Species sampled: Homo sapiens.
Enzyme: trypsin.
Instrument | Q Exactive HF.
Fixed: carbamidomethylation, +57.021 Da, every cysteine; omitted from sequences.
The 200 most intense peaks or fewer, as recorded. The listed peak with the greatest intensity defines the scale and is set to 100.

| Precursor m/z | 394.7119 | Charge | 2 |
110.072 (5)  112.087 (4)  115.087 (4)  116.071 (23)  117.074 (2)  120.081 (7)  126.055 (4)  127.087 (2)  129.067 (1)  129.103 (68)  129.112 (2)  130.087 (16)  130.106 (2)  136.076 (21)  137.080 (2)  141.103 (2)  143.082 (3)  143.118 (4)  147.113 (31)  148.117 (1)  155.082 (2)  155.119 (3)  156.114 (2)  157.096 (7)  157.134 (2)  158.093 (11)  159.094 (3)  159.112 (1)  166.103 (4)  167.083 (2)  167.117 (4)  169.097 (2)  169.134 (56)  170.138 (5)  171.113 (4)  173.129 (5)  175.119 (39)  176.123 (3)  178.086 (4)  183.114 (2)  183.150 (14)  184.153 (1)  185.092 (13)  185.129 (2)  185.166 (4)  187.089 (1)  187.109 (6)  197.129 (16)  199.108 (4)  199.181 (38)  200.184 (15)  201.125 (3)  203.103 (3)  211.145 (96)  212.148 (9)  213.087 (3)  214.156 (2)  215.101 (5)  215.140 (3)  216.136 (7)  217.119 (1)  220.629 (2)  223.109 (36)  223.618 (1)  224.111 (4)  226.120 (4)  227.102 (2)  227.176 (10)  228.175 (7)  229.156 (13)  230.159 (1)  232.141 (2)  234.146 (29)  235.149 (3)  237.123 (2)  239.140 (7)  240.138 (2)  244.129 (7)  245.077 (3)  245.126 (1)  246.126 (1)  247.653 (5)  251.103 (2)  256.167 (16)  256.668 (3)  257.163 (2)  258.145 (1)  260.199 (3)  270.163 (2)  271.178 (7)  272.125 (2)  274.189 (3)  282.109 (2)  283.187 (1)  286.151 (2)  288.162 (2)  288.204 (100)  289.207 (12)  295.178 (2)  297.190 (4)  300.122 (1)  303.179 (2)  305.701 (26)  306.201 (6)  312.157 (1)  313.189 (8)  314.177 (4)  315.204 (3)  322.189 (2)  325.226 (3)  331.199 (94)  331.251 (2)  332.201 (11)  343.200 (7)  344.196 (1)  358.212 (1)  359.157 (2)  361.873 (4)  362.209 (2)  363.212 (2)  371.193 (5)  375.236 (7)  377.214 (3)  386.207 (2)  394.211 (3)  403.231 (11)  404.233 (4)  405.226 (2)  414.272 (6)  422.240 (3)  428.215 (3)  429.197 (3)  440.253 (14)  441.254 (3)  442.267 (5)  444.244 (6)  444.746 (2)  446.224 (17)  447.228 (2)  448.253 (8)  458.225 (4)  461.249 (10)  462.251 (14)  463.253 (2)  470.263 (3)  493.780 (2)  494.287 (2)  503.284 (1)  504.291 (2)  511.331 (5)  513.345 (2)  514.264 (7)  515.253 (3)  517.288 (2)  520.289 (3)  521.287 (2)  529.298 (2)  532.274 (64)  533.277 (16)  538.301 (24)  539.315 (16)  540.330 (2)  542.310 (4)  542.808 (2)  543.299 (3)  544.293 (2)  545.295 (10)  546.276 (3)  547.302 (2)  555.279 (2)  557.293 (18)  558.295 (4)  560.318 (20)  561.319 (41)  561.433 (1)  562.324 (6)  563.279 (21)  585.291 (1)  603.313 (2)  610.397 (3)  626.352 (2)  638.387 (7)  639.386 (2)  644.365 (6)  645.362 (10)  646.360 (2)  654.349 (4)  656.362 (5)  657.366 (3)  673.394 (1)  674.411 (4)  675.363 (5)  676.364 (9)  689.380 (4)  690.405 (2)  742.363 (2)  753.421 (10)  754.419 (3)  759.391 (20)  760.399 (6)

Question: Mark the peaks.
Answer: 129.103 y1-H2O; 130.087 y1-NH3; 130.106 y1-H2O iso1; 147.113 y1; 148.117 y1 iso1; 157.096 a2; 167.083 b2-H2O; 185.092 b2; 216.136 y2-H2O; 217.119 y2-NH3; 234.146 y2; 235.149 y2 iso1; 244.129 a3; 272.125 b3; 313.189 y3-H2O; 331.199 y3; 332.201 y3 iso1; 343.200 a4; 371.193 b4; 458.225 b5; 555.279 b6

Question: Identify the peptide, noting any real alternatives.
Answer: SPSVSPSK
Reliability: confident

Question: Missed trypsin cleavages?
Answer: No missed cleavages.

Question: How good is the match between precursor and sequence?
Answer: Calc. m/z 394.7111, error +2.1 ppm.